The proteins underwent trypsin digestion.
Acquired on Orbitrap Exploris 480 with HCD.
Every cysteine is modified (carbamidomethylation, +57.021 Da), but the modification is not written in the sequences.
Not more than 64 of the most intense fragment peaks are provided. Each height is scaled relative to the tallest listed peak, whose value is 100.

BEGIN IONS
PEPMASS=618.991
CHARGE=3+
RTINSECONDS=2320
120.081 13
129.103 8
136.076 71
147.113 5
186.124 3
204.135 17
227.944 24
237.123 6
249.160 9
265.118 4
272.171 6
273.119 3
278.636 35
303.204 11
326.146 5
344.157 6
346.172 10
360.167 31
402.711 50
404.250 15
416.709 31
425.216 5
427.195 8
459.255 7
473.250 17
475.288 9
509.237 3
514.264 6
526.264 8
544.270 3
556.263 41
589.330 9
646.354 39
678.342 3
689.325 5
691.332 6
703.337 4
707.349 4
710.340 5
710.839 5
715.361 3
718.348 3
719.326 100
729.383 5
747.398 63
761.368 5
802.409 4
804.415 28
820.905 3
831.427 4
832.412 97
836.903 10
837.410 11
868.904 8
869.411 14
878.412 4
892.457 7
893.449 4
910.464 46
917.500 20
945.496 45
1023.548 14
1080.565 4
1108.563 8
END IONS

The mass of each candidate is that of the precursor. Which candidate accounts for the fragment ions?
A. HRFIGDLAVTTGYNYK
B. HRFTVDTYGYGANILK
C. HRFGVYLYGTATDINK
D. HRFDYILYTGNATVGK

Answer D: HRFDYILYTGNATVGK. Matched b and y ions: 1 for A, 1 for B, 1 for C and 19 for D.

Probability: 0.99
Fragment annotation:
120.081: immonium F
129.103: y1-H2O
136.076: immonium Y
147.113: y1
186.124: y2-H2O
204.135: y2
237.123: YT-CO internal
265.118: YT internal
273.119: TGN internal
278.636: b4^2
303.204: y3
344.157: TGNA internal
360.167: b5^2
404.250: y4
416.709: b6^2
473.250: b7^2
475.288: y5
556.263: b4
589.330: y6
646.354: y7
691.332: a5
719.326: b5
729.383: y8-H2O
747.398: y8
804.415: a6
832.412: b6
892.457: y9-H2O
910.464: y9
917.500: a7
945.496: b7
1023.548: y10
1080.565: a8
1108.563: b8